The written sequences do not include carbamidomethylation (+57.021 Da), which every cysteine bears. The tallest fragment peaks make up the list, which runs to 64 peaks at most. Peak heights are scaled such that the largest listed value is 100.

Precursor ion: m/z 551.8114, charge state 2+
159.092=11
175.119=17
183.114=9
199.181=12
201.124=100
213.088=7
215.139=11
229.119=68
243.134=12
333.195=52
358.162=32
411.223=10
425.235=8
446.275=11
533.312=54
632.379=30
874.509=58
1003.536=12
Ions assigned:
- y2, 333.20
- y3, 446.28
- y4, 533.31
- y5, 632.38
- y7, 874.51
- y8, 1003.54
- b2, 229.12
- b3, 358.16
- a2, 201.12
- int(EI-28), 215.14
- int(EI), 243.13
- immonium W, 159.09
Suggested sequence: VEEIVSLWK 99%
Calculated mass: 1101.6070 Da
Error: +1.1 ppm
Explained intensity: 88%
From protein: Beta'-coat protein (COP3, B8C0Z9)
Residues: 824-832
Measured neutral mass: 1101.608 Da

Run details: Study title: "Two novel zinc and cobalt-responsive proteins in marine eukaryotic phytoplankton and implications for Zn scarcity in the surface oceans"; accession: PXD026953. The study asks how marine diatoms respond at the proteome level to scarce zinc and cobalt, and identifies two Zn/Co responsive proteins (ZCRP-A and ZCRP-B). In this dataset, Thalassiosira pseudonana cultures grown with added zinc (no cobalt) or with a range of added cobalt (no zinc) were analysed by label-free global proteomics. Experimental condition: organism: Thalassiosira pseudonana; strain: CCMP1335; material: whole cells; treatment: cobalt added (no zinc); time: log phase; medium: EDTA-buffered trace metal seawater medium. Cleavage enzyme: trypsin. Note that the instrument was Q Exactive.